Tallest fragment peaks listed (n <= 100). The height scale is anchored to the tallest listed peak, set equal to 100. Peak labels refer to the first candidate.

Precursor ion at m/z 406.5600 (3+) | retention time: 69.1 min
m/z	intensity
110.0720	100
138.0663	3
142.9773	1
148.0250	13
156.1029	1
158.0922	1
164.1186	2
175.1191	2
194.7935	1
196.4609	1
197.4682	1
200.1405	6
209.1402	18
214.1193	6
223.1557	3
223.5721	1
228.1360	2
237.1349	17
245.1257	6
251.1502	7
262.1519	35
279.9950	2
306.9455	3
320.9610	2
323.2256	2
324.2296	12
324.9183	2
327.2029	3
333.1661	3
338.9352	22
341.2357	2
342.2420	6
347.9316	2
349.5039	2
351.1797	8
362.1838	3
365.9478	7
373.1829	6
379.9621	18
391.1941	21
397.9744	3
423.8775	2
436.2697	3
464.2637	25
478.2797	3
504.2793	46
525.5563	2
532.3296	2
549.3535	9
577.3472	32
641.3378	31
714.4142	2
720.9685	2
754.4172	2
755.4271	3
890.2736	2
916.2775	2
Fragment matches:
  175.1191 y1 +R
  262.1519 y2 +S
  391.1941 y3 +E
  504.2793 y4 +I
  641.3378 y5 +H
  754.4172 y6 +L
  237.1349 b2 +HV
  351.1797 b3 +N
  464.2637 b4 +L
  577.3472 b5 +L
  714.4142 b6 +H
  158.0922 y1-NH3
  245.1257 y2-NH3
  373.1829 y3-H2O
  333.1661 b3-H2O
  209.1402 a2
  436.2697 a4
  549.3535 a5
  200.1405 int NL-CO
  214.1193 int VN
  223.1557 int LH-CO
  228.1360 int NL
  251.1502 int LH
  327.2029 int VNL
  478.2797 int NLLH
  110.0720 imm(H)
Peptide: HVNLLHIESR
Reliability: fairly high
Molecular formula: C53H88N18O15; Share of listed intensity explained: 76%; Bond coverage: 8 of 9; Protein: Tryptophan 5-hydroxylase 1 (TPH1, P17752); Location: 42-51; Protein's organism: Homo sapiens; Neutral mass: 1216.658 Da

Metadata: Biological source: Homo sapiens. The enzyme used for digestion was trypsin. Fragmentation = HCD.